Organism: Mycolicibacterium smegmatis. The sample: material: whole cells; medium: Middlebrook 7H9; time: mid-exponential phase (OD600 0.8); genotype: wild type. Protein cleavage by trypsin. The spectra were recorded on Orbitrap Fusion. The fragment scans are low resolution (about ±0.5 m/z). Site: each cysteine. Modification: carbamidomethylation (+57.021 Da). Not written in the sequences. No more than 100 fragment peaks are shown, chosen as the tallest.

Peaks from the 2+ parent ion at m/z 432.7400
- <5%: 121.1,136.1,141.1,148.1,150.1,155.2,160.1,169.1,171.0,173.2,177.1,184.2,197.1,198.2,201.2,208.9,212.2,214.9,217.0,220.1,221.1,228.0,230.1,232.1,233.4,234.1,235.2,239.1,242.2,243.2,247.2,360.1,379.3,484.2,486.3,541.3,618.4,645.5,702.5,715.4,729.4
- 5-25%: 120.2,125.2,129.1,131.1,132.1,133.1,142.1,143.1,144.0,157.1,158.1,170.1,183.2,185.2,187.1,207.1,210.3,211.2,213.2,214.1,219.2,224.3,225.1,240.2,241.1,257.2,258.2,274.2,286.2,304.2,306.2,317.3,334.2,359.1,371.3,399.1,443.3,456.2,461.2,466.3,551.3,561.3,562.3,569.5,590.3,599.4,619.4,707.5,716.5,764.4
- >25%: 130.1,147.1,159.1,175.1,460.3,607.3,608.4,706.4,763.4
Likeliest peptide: TGVFWVR, probability 0.99
Mass error: +0.1 ppm
Backbone bonds with an ion: 6 of 6
From protein: Alpha-maltose-1-phosphate synthase (glgM, A0R2E2)
Location: 258-264
Organism: Mycolicibacterium smegmatis
Stretches of unproven order: none
Marked peaks: 120.2 F immonium, 141.1 b2-H2O, 157.1 y1-H2O, 158.1 y1-NH3, 175.1 y1, 230.1 a3, 240.2 b3-H2O, 257.2 y2-NH3, 258.2 b3, 274.2 y2, 304.2 y4^2+, 443.3 y3-NH3, 460.3 y3, 461.2 y3 M+1, 590.3 y4-NH3, 607.3 y4, 608.4 y4 M+1, 706.4 y5, 707.5 y5 M+1, 763.4 y6, 764.4 y6 M+1